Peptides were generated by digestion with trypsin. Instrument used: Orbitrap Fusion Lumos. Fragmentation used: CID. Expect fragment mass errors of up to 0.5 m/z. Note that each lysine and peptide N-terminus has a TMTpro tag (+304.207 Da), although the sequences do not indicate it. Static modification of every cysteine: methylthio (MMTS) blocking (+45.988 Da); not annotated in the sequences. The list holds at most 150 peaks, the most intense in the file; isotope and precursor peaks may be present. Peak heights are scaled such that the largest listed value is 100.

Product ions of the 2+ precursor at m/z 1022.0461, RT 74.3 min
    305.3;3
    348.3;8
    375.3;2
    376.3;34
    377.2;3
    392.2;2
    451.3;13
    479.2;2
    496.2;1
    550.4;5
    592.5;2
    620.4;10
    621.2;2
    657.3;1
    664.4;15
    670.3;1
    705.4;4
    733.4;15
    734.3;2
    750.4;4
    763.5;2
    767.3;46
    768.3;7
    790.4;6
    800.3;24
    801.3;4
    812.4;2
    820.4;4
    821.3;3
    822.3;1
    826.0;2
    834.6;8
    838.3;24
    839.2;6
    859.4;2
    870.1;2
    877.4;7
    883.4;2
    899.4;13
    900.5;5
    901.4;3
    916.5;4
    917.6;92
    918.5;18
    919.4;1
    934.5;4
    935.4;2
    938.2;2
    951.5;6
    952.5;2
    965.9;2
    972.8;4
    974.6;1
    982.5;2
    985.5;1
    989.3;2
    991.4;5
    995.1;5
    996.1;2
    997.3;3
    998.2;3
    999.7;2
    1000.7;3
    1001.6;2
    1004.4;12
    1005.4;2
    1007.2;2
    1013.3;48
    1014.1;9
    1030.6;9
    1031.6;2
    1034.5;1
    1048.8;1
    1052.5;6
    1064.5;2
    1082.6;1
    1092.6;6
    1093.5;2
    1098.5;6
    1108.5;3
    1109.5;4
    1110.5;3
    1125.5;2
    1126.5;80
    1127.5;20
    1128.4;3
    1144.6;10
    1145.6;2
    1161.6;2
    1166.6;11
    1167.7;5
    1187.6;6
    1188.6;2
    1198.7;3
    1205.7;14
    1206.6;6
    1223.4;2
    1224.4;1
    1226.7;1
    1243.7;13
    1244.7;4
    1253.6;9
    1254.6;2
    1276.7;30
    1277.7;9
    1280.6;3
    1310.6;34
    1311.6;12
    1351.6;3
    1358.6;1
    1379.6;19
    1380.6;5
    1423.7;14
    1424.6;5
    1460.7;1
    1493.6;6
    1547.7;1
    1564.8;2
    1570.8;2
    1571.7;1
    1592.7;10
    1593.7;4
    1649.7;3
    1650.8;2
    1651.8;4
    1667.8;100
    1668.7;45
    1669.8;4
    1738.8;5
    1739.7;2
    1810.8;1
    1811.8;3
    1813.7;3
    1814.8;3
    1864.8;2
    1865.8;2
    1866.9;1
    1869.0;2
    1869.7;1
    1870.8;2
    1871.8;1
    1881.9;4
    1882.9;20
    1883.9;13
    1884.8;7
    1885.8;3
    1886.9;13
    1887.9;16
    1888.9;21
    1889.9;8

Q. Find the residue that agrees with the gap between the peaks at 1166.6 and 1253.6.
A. Between the peaks lies a gap of 87.0, matching serine (S), for which the residue mass is 87.0.

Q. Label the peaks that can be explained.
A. 496.2 (y4+), 670.3 (y6+), 767.3 (y7+), 838.3 (y8+), 951.5 (y9+), 1052.5 (y10+), 1109.5 (y11+), 1166.6 (y12+), 1253.6 (y13+), 1310.6 (y14+), 1423.7 (y15+), 1570.8 (y16+), 1667.8 (y17+), 834.6 (y17++), 376.3 (b1+), 620.4 (b3+), 733.4 (b4+), 790.4 (b5+), 877.4 (b6+), 934.5 (b7+), 1092.6 (b9+), 1205.7 (b10+), 1276.7 (b11+), 750.4 (y7-NH3+), 820.4 (y8-H2O+), 1649.7 (y17-H2O+), 859.4 (b6-H2O+), 916.5 (b7-H2O+), 1187.6 (b10-H2O+), 348.3 (a1+), 592.5 (a3+), 705.4 (a4+), 1013.3 (precursor-H2O++), 377.2 (b1+ isotope), 621.2 (b3+ isotope), 734.3 (b4+ isotope), 768.3 (y7+ isotope), 839.2 (y8+ isotope), 935.4 (b7+ isotope), 952.5 (y9+ isotope), 1093.5 (b9+ isotope), 1110.5 (y11+ isotope), 1167.7 (y12+ isotope), 1188.6 (b10-H2O+ isotope), 1206.6 (b10+ isotope), 1254.6 (y13+ isotope), 1277.7 (b11+ isotope), 1311.6 (y14+ isotope), 1424.6 (y15+ isotope), 1571.7 (y16+ isotope), 1668.7 (y17+ isotope)

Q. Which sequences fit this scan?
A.
1. APFLGSGGTIAPSSFSSR, 99%

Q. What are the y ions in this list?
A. y4, y6, y7, y8, y9, y10, y11, y12, y13, y14, y15, y16 and y17.

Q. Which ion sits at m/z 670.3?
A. m/z 670.3 is labelled y6+, which refers to the last 6 residues (SSFSSR), charge 1+.

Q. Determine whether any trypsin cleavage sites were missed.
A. No site was missed.

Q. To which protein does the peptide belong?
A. Serine/threonine-protein kinase Nek1 (NEK1, Q96PY6), residues 423 to 440.